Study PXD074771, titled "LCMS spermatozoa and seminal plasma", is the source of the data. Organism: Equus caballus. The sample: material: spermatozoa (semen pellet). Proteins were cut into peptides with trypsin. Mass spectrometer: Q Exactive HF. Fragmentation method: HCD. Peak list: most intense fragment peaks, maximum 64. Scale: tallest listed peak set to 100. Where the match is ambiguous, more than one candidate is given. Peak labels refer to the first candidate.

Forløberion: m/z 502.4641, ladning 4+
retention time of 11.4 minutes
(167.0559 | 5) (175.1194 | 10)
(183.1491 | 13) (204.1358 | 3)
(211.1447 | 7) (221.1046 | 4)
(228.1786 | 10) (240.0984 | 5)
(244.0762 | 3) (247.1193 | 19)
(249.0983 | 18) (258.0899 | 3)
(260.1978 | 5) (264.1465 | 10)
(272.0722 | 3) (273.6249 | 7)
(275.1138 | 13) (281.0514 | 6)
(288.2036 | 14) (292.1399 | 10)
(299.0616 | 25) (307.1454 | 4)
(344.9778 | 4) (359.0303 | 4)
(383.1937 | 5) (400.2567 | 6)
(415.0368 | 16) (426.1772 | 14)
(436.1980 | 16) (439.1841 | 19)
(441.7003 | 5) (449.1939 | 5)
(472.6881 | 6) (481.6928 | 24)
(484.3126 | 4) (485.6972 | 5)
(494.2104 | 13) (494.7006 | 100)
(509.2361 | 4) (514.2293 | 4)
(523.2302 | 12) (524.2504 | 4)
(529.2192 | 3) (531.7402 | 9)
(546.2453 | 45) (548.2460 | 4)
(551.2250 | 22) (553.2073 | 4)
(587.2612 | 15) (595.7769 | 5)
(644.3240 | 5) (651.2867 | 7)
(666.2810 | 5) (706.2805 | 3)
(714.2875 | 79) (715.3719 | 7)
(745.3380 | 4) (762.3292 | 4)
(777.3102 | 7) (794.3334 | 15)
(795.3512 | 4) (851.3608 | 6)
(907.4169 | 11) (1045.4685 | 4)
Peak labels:
175.1194: y1
273.6249: y4(2+)
441.7003: b7(2+)
449.1939: y3
481.6928: y7(2+)
514.2293: b8-18(2+)
523.2302: b8(2+)
524.2504: b4
529.2192: y4-17
546.2453: y4
553.2073: int C[Carbamidomethyl]TYQ
587.2612: b9(2+)
651.2867: b10(2+)
706.2805: y5
1045.4685: b8
Peptide matches:
  TEHRPC[Carbamidomethyl]TYQQC[Carbamidomethyl]PC[Carbamidomethyl]NR - confident, 99%
Mods: carbamidomethylation on C6, carbamidomethylation on C11 and carbamidomethylation on C13 | Molecular formula: C79H123N29O27S3 | Share of listed intensity explained: 21% | Backbone bonds with an ion: 8 of 14 | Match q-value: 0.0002 | Observed mass: 2005.827 Da